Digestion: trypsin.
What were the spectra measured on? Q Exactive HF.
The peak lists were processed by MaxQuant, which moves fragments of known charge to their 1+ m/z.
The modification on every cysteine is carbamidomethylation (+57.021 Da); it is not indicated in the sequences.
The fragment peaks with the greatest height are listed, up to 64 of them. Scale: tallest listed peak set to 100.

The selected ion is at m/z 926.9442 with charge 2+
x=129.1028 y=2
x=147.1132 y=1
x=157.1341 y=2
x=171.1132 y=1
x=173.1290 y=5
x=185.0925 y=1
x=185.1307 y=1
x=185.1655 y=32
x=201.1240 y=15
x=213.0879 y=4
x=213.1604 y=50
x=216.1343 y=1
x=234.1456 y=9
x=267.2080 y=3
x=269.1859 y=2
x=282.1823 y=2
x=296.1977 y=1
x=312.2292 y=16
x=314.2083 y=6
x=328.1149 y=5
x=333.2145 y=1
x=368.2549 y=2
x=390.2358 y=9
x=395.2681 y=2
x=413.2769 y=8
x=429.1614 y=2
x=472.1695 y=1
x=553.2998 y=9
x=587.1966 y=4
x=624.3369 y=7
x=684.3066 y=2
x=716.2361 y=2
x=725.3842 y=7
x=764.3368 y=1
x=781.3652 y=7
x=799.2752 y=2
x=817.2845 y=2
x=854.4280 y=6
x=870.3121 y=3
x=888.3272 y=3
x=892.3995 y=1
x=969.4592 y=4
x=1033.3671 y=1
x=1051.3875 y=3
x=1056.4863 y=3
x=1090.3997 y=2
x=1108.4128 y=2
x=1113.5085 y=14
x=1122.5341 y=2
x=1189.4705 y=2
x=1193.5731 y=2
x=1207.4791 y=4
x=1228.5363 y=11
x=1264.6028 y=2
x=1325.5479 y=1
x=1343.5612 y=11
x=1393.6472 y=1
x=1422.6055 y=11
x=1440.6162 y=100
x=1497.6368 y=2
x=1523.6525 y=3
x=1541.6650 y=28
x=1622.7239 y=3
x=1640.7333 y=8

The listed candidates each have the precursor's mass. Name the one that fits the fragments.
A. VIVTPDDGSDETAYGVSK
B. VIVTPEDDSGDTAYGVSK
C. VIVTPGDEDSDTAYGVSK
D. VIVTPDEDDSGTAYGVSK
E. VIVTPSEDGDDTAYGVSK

A fits best.

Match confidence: 0.99
Identified fragments: 129.1028 y1-H2O+, 147.1132 y1+, 173.1290 internal-VT-CO, 185.0925 internal-PD-CO, 185.1655 a2+, 201.1240 internal-VT, 213.0879 internal-PD, 213.1604 b2+, 216.1343 y2-H2O+, 234.1456 y2+, 296.1977 internal-IVT-H2O, 312.2292 b3+, 314.2083 internal-IVT, 328.1149 internal-PDD, 333.2145 y3+, 390.2358 y4+, 395.2681 b4-H2O+, 413.2769 b4+, 429.1614 internal-TPDD, 472.1695 internal-PDDGS, 553.2998 y5+, 587.1966 internal-PDDGSD, 624.3369 y6+, 725.3842 y7+, 854.4280 y8+, 969.4592 y9+, 1056.4863 y10+, 1113.5085 y11+, 1228.5363 y12+, 1325.5479 y13-H2O+, 1343.5612 y13+, 1422.6055 y14-H2O+, 1440.6162 y14+, 1523.6525 y15-H2O+, 1541.6650 y15+, 1622.7239 y16-H2O+, 1640.7333 y16+